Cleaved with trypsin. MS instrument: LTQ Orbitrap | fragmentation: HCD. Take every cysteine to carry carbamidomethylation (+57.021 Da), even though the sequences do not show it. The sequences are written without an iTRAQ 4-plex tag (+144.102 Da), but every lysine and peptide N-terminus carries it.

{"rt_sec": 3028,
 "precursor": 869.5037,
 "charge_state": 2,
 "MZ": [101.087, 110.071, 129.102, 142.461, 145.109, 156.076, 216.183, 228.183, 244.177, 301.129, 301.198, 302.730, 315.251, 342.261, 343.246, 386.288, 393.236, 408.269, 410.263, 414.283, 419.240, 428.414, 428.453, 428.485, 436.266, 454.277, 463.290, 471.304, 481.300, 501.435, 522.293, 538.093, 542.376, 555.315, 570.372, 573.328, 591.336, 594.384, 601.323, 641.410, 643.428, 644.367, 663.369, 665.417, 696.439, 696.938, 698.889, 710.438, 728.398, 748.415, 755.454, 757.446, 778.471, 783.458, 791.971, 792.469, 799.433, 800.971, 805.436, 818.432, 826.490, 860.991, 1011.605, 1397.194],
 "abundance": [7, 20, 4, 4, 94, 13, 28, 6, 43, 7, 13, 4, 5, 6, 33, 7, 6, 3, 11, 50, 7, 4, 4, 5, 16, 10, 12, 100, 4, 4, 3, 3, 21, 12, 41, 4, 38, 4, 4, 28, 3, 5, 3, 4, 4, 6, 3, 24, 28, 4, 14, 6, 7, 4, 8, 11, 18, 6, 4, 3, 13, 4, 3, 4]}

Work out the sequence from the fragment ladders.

Converting the precursor at m/z 869.5037 (2+) to neutral mass gives 1736.993 Da.

Reading the y ions from the C-terminus, with water plus a proton (19.018) as the start:
y1 156.076: +137.058 = H
y3 591.336: +435.260 = a gap that could be K(+144.10) + Y
y4 728.398: +137.062 = H
y5 799.433: +71.035 = A
MH+ - last y ion: 938.57 = an unread stretch

b series, reading in from the N-terminus, initial value a proton (1.007):
b1 244.177: +243.170 = V with the terminal +144.10
b2 343.246: +99.069 = V
b3 414.283: +71.037 = A
b4 471.304: +57.021 = G
b5 570.372: +99.068 = V
b6 641.410: +71.038 = A
b7 755.454: +114.044 = N
b8 826.490: +71.036 = A

Given the precursor mass, the b ion at 826.490 and the y ion at 799.433 break bonds that are 113.08 apart: L/I

The steps fix VVAGVANALAH{435.260}H, where a mass stands for residues that they leave open. Any L could be I.

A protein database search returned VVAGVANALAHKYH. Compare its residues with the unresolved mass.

- K[+144.1021]Y: calculated 435.260, observed 435.260
Whole peptide: calculated 1736.993 Da, measured 1736.993.

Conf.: 0.99
Matched peaks: 110.071 = H immonium, 145.109 = intact tag, 156.076 = y1, 216.183 = a1, 244.177 = b1, 301.129 = y2-H2O, 315.251 = a2, 343.246 = b2, 386.288 = a3, 410.263 = int(HK), 414.283 = b3, 436.266 = int(KY), 471.304 = b4, 481.300 = int(AHK), 542.376 = a5, 570.372 = b5, 573.328 = y3-H2O, 591.336 = y3, 594.384 = int(LAHK), 641.410 = b6, 644.367 = int(AHKY), 710.438 = b12++, 728.398 = y4, 755.454 = b7, 783.458 = b13-NH3++, 791.971 = b13++, 792.469 = b13++ 13C, 799.433 = y5, 826.490 = b8, 860.991 = parent-NH3++